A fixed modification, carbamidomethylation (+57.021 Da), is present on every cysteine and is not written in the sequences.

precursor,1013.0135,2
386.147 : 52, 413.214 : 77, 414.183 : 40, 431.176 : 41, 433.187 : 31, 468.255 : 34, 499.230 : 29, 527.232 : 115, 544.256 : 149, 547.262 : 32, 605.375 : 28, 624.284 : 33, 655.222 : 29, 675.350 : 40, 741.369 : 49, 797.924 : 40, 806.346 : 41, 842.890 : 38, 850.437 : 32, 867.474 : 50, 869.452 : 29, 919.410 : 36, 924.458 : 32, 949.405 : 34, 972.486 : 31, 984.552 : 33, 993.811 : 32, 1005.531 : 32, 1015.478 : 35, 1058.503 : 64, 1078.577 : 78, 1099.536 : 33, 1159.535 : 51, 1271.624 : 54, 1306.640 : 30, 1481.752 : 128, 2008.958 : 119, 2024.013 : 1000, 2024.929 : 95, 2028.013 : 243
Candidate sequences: {"MGGANLPLITQNFNTMFR": "60%"}
Precursor neutral mass: 2024.012 Da
Assignments:
m/z 544.256: b6+
m/z 1481.752: y12+
m/z 527.232: b6-NH3+
m/z 1078.577: b11-H2O+
m/z 1271.624: y10+
m/z 867.474: b9+
m/z 741.369: y12++
m/z 431.176: b5+
m/z 797.924: y13++
m/z 624.284: b7-NH3+
m/z 850.437: b9-NH3+

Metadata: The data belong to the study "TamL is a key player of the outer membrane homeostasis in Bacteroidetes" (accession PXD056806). Organism of origin: Flavobacterium johnsoniae. Sample details: medium: CYE medium. The protease used was trypsin. Spectrometer: timsTOF Pro.